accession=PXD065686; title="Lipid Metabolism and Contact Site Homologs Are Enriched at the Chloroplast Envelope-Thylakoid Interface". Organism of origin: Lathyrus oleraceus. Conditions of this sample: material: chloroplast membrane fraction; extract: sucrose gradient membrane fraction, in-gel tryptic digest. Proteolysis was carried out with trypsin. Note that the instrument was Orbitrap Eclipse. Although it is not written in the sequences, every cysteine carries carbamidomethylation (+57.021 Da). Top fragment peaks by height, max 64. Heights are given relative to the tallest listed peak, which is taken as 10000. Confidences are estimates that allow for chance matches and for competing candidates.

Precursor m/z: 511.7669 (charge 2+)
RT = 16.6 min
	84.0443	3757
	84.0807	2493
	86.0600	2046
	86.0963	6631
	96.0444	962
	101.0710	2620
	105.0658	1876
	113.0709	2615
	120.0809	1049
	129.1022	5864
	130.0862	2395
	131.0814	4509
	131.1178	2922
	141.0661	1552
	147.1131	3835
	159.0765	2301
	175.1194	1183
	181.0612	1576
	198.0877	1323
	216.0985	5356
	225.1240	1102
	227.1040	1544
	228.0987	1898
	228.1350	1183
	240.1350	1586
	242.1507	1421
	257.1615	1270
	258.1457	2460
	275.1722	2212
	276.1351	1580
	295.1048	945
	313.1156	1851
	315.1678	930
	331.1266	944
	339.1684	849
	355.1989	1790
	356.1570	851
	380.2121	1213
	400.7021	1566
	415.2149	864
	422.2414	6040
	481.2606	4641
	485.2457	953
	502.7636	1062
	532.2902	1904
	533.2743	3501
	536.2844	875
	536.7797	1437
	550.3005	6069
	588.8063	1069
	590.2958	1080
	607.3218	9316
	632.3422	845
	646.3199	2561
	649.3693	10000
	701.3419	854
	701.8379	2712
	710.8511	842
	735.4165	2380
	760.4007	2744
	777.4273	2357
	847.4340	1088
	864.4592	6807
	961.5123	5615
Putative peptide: GTSQVQFQK (0.99)
Mods: none | Elemental formula: C44H71N13O15 | Calculated monoisotopic mass: 1021.5193 Da | Precursor mass error: -0.0 ppm | Share of listed intensity explained: 51% | Cleavages seen: 7 of 8 | Source protein: Chloroplast lumen common family protein (KIW84_052083, A0A9D4WP59) | Protein positions: 330-338 | Species: Pisum sativum | Neutral mass: 1021.519 Da | Residues the ladder does not order: G1-T2
Labelled peaks:
- y1+, 147.1131
- y2+, 275.1722
- y3+, 422.2414
- y4+, 550.3005
- y5+, 649.3693
- y6+, 777.4273
- y7+, 864.4592
- b2+, 159.0765
- y1-H2O+, 129.1022
- y1-NH3+, 130.0862
- y2-H2O+, 257.1615
- y2-NH3+, 258.1457
- y4-H2O+, 532.2902
- y4-NH3+, 533.2743
- y5-NH3+, 632.3422
- y6-NH3+, 760.4007
- y7-NH3+, 847.4340
- b2-H2O+, 141.0661
- b3-H2O+, 228.0987
- b4-H2O+, 356.1570
- a2+, 131.0814
- p-H2O++, 502.7636
- int SQV, 315.1678
- immonium Q-NH3, 84.0443
- immonium K-NH3, 84.0807
- immonium Q, 101.0710
- immonium F, 120.0809